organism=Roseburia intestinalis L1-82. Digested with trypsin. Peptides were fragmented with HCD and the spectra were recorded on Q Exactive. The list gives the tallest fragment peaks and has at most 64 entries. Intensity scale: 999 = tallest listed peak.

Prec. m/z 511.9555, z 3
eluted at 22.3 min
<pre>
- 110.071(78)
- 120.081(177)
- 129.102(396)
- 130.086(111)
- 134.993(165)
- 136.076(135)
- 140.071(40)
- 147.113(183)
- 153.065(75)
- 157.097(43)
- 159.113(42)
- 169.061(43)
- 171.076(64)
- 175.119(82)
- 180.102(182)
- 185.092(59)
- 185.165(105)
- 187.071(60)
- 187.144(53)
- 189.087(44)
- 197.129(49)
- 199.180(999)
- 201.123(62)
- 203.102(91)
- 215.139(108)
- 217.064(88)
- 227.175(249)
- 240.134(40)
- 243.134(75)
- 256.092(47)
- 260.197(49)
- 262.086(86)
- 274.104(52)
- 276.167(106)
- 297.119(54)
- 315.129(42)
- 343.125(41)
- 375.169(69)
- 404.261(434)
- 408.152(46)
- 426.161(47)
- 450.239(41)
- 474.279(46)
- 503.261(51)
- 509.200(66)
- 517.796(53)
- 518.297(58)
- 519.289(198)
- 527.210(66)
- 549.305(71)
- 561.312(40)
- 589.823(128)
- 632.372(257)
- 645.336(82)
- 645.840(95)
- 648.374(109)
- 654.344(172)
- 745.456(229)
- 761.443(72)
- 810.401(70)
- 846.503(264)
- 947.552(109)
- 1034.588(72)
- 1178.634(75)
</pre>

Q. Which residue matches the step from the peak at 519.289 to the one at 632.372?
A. They sit 113.083 apart, and that matches leucine or isoleucine (L/I) (residue mass 113.084).

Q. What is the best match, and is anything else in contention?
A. LLEGSSTTLLDTRK, probability 99%

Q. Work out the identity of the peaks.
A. 147.113 y1 | 404.261 y3 | 519.289 y4 | 632.372 y5 | 745.456 y6 | 846.503 y7 | 947.552 y8 | 474.279 y8 2+ | 1034.588 y9 | 517.796 y9 2+ | 561.312 y10 2+ | 1178.634 y11 | 589.823 y11 2+ | 654.344 y12 2+ | 227.175 b2 | 129.102 y1-H2O | 130.086 y1-NH3 | 645.336 y12-H2O 2+ | 199.180 a2 | 169.061 int EG-H2O | 171.076 int ST-H2O | 185.092 int TT-H2O | 187.071 int EG | 187.144 int TL-CO | 189.087 int ST | 197.129 int TL-H2O | 203.102 int TT | 215.139 int TL | 243.134 int LE | 256.092 int EGS-H2O | 274.104 int EGS | 518.297 y9 2+ 13C | 645.840 y12-H2O 2+ 13C

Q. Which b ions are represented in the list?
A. b2.